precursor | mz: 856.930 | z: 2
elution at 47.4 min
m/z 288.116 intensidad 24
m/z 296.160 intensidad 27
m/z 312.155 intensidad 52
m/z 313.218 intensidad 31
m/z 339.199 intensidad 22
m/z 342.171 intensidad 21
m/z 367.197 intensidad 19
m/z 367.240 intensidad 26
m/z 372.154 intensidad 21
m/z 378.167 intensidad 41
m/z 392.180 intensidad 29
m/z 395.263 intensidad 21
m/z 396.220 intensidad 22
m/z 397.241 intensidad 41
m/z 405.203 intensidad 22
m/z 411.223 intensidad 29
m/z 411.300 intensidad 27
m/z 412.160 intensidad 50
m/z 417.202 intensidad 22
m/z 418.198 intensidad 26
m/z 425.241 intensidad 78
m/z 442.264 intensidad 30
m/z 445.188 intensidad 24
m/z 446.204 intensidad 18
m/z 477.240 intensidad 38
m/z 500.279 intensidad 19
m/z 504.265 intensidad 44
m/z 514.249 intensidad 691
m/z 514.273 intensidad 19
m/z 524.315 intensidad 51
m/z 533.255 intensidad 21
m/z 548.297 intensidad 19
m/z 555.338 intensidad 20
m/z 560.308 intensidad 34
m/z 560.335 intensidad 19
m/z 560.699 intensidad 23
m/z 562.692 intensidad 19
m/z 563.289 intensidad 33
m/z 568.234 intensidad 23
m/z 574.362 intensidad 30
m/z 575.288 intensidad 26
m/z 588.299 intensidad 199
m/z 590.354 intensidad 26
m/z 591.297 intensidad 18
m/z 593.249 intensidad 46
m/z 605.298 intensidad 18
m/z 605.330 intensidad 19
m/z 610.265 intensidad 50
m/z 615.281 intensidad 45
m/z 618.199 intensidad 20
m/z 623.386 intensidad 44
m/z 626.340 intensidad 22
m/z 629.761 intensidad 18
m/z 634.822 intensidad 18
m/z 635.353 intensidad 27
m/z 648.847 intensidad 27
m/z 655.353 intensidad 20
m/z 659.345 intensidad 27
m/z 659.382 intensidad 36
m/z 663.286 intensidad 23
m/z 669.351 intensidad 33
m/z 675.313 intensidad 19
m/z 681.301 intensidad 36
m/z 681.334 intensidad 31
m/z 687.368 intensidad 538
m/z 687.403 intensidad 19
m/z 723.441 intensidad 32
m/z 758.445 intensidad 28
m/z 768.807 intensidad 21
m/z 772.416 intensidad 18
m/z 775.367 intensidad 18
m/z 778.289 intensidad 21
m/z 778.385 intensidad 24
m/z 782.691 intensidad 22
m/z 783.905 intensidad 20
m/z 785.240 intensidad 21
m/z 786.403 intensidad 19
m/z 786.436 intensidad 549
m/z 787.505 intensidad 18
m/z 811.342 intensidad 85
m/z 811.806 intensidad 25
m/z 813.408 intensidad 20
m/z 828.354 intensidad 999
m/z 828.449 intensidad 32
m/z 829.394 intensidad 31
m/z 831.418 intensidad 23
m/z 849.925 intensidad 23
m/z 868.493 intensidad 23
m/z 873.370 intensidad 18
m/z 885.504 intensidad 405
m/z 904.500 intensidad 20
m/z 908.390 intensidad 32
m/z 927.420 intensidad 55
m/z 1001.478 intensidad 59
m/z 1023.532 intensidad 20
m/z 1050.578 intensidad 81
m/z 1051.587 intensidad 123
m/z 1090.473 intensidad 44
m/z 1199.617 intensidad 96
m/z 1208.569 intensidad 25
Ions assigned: {"y4": 417.202, "y5": 514.249, "y8": 828.354, "y9": 927.420, "y10": 1090.473, "b4": 395.263, "b7": 786.436, "b8": 885.504, "b11": 1199.617, "a7": 758.445, "PPT internal": 296.160, "PVD internal": 312.155, "PPTA internal": 367.197, "DIY internal": 392.180, "VPVD internal": 411.223, "PGC[Carbamidomethyl]P internal": 412.160, "PVDI internal": 425.241, "PVDIY internal": 588.299, "PGC[Carbamidomethyl]PPT internal": 610.265, "PVDIYV internal": 687.368}
Leading candidate: VVPVDIYVPGC[Carbamidomethyl]PPTAE, 80%; or none of these, 20%
Neutral mass: 1711.845 Da

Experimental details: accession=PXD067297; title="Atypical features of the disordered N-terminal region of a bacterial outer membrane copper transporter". Derived from Caulobacter vibrioides NA1000. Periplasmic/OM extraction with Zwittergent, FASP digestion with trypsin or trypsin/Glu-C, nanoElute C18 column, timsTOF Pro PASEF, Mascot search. Sample details: strain: NA1000; medium: PYE. The digest was prepared with trypsin. Instrument for these spectra: timsTOF Pro.